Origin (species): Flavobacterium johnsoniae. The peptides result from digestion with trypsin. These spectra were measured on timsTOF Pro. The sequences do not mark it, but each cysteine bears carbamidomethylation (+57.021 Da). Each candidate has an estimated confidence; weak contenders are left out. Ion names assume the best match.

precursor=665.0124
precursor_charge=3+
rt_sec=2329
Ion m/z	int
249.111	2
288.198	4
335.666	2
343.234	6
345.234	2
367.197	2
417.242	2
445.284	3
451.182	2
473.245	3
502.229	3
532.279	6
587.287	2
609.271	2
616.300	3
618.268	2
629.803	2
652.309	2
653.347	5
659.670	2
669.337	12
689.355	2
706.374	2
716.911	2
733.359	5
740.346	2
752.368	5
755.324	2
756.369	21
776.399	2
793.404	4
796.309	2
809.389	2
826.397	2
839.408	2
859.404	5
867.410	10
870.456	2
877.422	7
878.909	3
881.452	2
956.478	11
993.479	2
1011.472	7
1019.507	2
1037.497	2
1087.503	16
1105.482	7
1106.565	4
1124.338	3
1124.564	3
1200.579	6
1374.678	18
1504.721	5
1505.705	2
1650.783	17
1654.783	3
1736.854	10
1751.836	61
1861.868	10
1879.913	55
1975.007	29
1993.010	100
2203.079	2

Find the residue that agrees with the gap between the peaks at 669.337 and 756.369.
Measured gap 87.032 versus residue mass 87.032: a match to serine (S).

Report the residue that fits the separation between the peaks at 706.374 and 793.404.
A residue mass of 87.032, that of serine (S), matches the observed gap of 87.030.

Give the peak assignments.
* 288.198 = y2+
* 343.234 = b3+
* 417.242 = y3+
* 451.182 = int(FESS)
* 532.279 = y4+
* 652.309 = y5-NH3+
* 669.337 = y5+
* 689.355 = b6-NH3+
* 706.374 = b6+
* 752.368 = y13++
* 756.369 = y6+
* 793.404 = b7+
* 867.410 = y15-H2O++
* 956.478 = y8+
* 1019.507 = b9-H2O+
* 1087.503 = y9+
* 1106.565 = b10-H2O+
* 1124.564 = b10+
* 1374.678 = y12+
* 1650.783 = y14+
* 1751.836 = y15+
* 1879.913 = y16+
* 1993.010 = precursor+

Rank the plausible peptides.
IKTFESSLMSLSHDELR
Confidence in the match: firm

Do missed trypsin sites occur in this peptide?
1, after K2.

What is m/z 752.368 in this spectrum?
The signal at m/z 752.368 is annotated y13++: the last 13 residues (ESSLMSLSHDELR), charge 2+.